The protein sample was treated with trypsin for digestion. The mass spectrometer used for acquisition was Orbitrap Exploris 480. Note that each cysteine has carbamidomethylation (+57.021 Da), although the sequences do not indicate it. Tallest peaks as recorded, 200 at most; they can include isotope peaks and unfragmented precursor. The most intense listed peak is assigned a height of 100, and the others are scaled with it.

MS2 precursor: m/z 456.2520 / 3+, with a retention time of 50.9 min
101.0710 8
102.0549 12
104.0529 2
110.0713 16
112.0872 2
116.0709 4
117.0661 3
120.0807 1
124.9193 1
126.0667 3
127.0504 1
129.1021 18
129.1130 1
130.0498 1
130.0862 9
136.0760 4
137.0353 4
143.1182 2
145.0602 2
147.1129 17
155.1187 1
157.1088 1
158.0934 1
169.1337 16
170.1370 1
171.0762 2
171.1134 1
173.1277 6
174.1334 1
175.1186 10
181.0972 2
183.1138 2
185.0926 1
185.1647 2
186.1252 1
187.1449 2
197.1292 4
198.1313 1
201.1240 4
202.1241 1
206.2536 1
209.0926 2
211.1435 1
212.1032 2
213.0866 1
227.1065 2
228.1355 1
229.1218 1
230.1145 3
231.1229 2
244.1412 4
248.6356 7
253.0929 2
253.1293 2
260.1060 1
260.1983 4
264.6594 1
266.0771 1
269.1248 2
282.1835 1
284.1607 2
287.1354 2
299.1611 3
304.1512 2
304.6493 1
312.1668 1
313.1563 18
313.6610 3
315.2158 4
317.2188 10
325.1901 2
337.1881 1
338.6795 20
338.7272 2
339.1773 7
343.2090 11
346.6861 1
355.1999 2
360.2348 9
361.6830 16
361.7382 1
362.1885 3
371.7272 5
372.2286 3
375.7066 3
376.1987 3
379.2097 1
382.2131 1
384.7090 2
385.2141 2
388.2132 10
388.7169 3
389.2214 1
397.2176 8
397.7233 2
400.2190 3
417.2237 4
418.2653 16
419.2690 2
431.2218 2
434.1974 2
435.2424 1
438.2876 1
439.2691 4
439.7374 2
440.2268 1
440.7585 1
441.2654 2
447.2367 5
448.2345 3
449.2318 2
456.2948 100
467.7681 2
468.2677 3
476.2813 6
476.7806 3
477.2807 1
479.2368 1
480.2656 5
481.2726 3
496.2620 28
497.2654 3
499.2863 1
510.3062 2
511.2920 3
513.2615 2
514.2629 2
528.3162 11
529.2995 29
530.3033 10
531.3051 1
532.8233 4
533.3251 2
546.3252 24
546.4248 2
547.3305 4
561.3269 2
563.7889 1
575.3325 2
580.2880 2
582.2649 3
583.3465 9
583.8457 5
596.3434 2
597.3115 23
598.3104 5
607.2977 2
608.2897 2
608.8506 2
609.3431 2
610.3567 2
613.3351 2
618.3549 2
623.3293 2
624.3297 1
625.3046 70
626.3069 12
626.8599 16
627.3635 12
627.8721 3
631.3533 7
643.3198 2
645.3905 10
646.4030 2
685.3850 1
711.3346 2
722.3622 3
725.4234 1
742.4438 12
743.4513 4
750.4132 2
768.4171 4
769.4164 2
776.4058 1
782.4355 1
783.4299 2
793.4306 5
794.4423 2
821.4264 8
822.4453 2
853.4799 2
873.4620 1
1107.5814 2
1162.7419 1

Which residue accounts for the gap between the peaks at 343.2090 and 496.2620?
The interval measures 153.0530 and matches histidine (H) with oxidation, residue mass 153.0538.

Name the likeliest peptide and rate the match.
#1 RSVH(+15.99)EPVQTGLK, 90%

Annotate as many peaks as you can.
immonium Q = 101.0710, immonium E = 102.0549, immonium H = 110.0713, immonium R-NH3 = 112.0872, y1-H2O = 129.1021, a1 = 129.1130, y1-NH3 = 130.0862, internal GL-CO = 143.1182, y1 = 147.1129, internal PV-CO = 169.1337, internal PV-CO isotope = 170.1370, internal GL = 171.1134, internal PV = 197.1292, internal PV isotope = 198.1313, y4-NH3++ = 201.1240, internal QT-H2O = 212.1032, internal VQ = 228.1355, internal QT = 230.1145, b2 = 244.1412, b4++ = 248.6356, internal VH(+15.99) = 253.1293, y2 = 260.1983, y5-H2O++ = 264.6594, internal QTG-H2O = 269.1248, internal QTG = 287.1354, b5-H2O++ = 304.1512, b5++ = 313.1563, b5++ isotope = 313.6610, a3 = 315.2158, y3 = 317.2188, internal PVQ = 325.1901, b3 = 343.2090, b6++ = 361.6830, b6++ isotope = 362.1885, y7++ = 371.7272, y7++ isotope = 372.2286, internal QTGL = 400.2190, y4 = 418.2653, y4 isotope = 419.2690, a4 = 468.2677, b4-NH3 = 479.2368, b4 = 496.2620, b4 isotope = 497.2654, y5-H2O = 528.3162, y5-NH3 = 529.2995, y5-NH3 isotope = 530.3033, y5-NH3 2nd isotope = 531.3051, y5 = 546.3252, y5 isotope = 547.3305, internal PVQTGL = 596.3434, y11-NH3++ = 597.3115, b5-H2O = 607.2977, b5 = 625.3046, b5 isotope = 626.3069, y6 = 645.3905, b6 = 722.3622, y7-NH3 = 725.4234, y7 = 742.4438, y7 isotope = 743.4513, a7 = 793.4306, b7 = 821.4264, y8-H2O = 853.4799